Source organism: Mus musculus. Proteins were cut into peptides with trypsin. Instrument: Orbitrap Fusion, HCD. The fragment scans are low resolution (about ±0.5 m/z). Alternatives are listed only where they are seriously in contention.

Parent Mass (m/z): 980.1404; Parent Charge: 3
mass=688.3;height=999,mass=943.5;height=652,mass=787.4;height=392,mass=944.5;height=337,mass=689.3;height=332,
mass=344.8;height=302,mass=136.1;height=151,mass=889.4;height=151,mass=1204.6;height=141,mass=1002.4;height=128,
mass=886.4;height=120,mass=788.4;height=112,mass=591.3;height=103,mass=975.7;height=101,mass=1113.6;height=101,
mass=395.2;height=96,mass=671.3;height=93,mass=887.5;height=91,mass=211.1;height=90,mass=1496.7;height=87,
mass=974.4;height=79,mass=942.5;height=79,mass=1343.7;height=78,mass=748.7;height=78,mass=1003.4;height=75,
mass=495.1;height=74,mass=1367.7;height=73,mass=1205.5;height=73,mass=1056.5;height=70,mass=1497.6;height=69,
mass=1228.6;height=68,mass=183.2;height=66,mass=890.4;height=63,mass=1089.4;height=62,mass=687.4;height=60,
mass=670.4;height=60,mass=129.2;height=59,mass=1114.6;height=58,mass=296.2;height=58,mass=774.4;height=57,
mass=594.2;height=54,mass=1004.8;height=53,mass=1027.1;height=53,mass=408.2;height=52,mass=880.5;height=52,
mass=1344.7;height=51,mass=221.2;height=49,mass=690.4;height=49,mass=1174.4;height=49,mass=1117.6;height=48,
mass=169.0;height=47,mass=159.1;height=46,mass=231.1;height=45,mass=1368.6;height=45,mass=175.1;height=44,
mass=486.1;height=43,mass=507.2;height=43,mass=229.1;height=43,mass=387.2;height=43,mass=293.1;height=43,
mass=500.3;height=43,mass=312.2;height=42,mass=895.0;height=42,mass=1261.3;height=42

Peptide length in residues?
Residue count: 27.

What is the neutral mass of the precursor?
2937.399 Da, i.e. (m/z − 1.00728) × 3.

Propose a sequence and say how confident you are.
{"SQRISDSDISDYEVDDGIGVVPPVGYR": "99%"}

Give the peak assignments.
175.1 [y1], 395.2 [y3], 591.3 [y5], 296.2 [y5²⁺], 688.3 [y6], 787.4 [y7], 886.4 [y8], 943.5 [y9], 1056.5 [y10], 1113.6 [y11], 1228.6 [y12], 1343.7 [y13], 687.4 [b6], 774.4 [b7], 889.4 [b8], 1002.4 [b9], 1089.4 [b10], 1204.6 [b11], 1367.7 [b12], 1496.7 [b13], 1027.1 [b19²⁺], 1174.4 [b22²⁺], 671.3 [y6-NH3], 136.1 [imm. Y], 689.3 [y6 isotope], 788.4 [y7 isotope], 890.4 [b8 isotope], 944.5 [y9 isotope], 1003.4 [b9 isotope], 1114.6 [y11 isotope], 1205.5 [b11 isotope], 1344.7 [y13 isotope], 1368.6 [b12 isotope], 1497.6 [b13 isotope]

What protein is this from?
Regulating synaptic membrane exocytosis protein 1 (Rims1, Q99NE5), residues 736 to 762.